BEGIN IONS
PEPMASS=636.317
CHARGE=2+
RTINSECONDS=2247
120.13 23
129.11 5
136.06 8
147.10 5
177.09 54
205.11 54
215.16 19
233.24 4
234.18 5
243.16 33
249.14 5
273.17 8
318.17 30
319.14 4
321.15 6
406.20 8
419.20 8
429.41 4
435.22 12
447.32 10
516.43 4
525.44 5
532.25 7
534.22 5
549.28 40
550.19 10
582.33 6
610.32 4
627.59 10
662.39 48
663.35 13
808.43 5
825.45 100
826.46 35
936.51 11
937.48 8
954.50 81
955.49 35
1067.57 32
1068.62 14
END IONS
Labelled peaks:
120.13,F immonium
129.11,y1-H2O
136.06,Y immonium
147.10,y1
177.09,a2
205.11,b2
234.18,y2
318.17,b3
321.15,y3
419.20,a4
435.22,y4
447.32,b4
525.44,y9-H2O++
532.25,y5-NH3
534.22,y9++
549.28,y5
550.19,y5 iso1
582.33,a5
610.32,b5
627.59,precursor-H2O++
662.39,y6
663.35,y6 iso1
808.43,y7-NH3
825.45,y7
826.46,y7 iso1
936.51,y8-H2O
954.50,y8
955.49,y8 iso1
1067.57,y9
1068.62,y9 iso1
Candidate sequences:
1. GFLEYINNSSK (99%)
Calculated monoisotopic mass: 1270.6194 Da | Explained intensity: 88% | Taxon: Ruminiclostridium cellulolyticum | Precursor neutral mass: 1270.619 Da | Order not shown by the fragments: G1-F2

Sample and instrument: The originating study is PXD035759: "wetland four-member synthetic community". The sample: organism: Ruminiclostridium cellulolyticum + Desulfovibrio vulgaris + Methanospirillum hungatei + Methanosaeta concilii; strain: H10 + Hildenborough + JF-1 + GP6; material: cells (quad-culture cell pellet); medium: modified VM medium with 10 g/L cellulose. The protein sample was treated with trypsin for digestion. Instrument and fragmentation method: LTQ Orbitrap Elite, HCD. Expect fragment mass errors of up to 0.5 m/z.